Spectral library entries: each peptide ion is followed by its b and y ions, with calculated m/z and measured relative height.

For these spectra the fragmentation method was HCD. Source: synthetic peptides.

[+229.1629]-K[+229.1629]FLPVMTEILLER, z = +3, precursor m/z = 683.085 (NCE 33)
175.119 140 y_1
294.218 70 b_1^2
304.162 10 y_2
367.752 250 b_2^2
417.246 20 y_3
424.294 999 b_3^2
472.820 60 b_4^2
522.354 240 b_5^2
530.330 50 y_4
587.428 10 b_1
587.875 120 b_6^2
600.836 40 y_10^2
638.399 60 b_7^2
643.414 70 y_5
702.920 220 b_8^2
734.497 30 b_2
759.462 160 b_9^2
772.456 60 y_6
816.004 80 b_10^2
847.581 80 b_3
872.546 20 b_11^2
873.504 110 y_7
937.067 20 b_12^2
1004.544 130 y_8
1043.702 10 b_5
1103.613 40 y_9
1200.666 390 y_10
1313.750 20 y_11
1460.818 10 y_12

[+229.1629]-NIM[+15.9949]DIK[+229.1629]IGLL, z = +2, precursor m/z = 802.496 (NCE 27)
344.213 300 b_1
457.297 300 b_2
595.354 370 b_6^2
604.333 80 b_3
651.896 679 b_7^2
680.407 350 b_8^2
719.360 569 b_4
736.949 999 b_9^2
772.549 180 y_5
832.444 90 b_5
885.633 539 y_6
1000.660 80 y_7
1147.696 80 y_8
1260.780 60 y_9

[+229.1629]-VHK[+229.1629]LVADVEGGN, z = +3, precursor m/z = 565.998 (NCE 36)
133.061 370 y_1
190.082 90 y_2
233.652 10 b_2^2
247.104 60 y_3
329.239 60 b_1
376.146 10 y_4
412.281 140 b_3^2
466.298 20 b_2
468.823 160 b_4^2
518.358 180 b_5^2
553.876 100 b_6^2
611.390 999 b_7^2
660.924 140 b_8^2
725.445 110 b_9^2
753.956 50 b_10^2
782.467 30 b_11^2

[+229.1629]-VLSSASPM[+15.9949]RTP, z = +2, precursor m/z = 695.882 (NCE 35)
116.071 180 y_1
217.118 150 y_2
329.239 999 b_1
373.219 80 y_3
442.323 490 b_2
529.355 290 b_3
587.826 310 b_9^2
616.387 210 b_4
617.308 50 y_5
638.350 190 b_10^2
687.424 390 b_5
704.340 40 y_6
774.456 769 b_6
862.409 30 y_8
949.441 90 y_9
1018.544 30 b_8
1062.525 140 y_10

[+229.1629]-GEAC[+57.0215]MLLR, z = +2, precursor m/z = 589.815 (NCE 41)
175.119 999 y_1
287.192 70 b_1
288.203 90 y_2
401.287 50 y_3
416.234 220 b_2
487.271 330 b_3
532.328 70 y_4
647.302 969 b_4
692.358 60 y_5
763.395 240 y_6
778.343 639 b_5
891.427 210 b_6
892.438 100 y_7

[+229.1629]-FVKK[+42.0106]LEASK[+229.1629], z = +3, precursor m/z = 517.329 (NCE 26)
232.158 20 y_2^2
302.705 20 b_3^2
332.197 10 y_4^2
376.276 230 y_1
387.757 549 b_4^2
444.299 450 b_5^2
463.308 420 y_2
473.792 40 y_6^2
508.821 260 b_6^2
534.345 659 y_3
544.339 90 b_7^2
587.855 30 b_8^2
604.402 190 b_3
663.387 999 y_4
774.508 90 b_4
776.472 230 y_5
887.592 40 b_5
946.577 10 y_6